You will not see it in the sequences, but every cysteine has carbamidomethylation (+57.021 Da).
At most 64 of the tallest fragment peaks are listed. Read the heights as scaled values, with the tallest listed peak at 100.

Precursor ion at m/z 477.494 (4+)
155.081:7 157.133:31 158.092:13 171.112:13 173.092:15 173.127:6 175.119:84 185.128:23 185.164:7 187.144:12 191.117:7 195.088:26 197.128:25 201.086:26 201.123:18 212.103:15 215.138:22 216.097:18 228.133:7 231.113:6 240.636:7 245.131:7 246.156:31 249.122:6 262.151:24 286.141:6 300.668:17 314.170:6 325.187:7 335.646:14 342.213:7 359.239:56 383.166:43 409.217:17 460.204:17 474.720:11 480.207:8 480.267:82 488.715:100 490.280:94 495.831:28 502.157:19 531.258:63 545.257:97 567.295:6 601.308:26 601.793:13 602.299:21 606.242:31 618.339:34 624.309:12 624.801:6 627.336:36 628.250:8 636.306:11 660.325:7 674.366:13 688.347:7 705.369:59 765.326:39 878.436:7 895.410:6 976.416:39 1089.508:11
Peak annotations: 175.119 y1 +R, 246.156 y2 +A, 359.239 y3 +L, 490.280 y4 +M, 618.339 y5 +Q, 705.369 y6 +S, 195.088 b2 +HG, 765.326 b7, 383.166 b7^2, 460.204 b9^2 +PG, 976.416 b10 +G, 488.715 b10^2, 1089.508 b11 +L, 545.257 b11^2, 601.793 b12^2 +L, 158.092 y1-17, 342.213 y3-17, 601.308 y5-17, 688.347 y6-17, 636.306 b13-18^2, 155.081 internal-GP, 157.133 internal-LA-28, 171.112 internal-GL, 173.127 internal-LS-28, 185.128 internal-LA, 201.123 internal-LS, 212.103 internal-PGG, 216.097 internal-SQ, 228.133 internal-GGL, 245.131 internal-ML, 325.187 internal-PGGL
Match: HGPDRSDPGGLLSQMLAR
Confidence: almost certain
Runners-up: n/a
Elemental formula: C79H131N27O26S
Calculated monoisotopic mass: 1905.9479 Da
Bonds covered: 11 of 17
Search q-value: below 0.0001
Protein: Universal stress protein family protein (SPO3527, Q5LMN6)
Protein positions: 195-212
Precursor neutral mass: 1905.947 Da
Stretches of unproven order: H1-G2, P3-D7, P8-G9

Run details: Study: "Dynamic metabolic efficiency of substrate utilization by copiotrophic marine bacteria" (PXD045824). The study covers Alteromonas macleodii and Ruegeria pomeroyi DSS-3. Experimental condition: strain: DSS-3; material: cells; medium: acetate. The proteins underwent trypsin digestion. What were the spectra measured on? Orbitrap Fusion.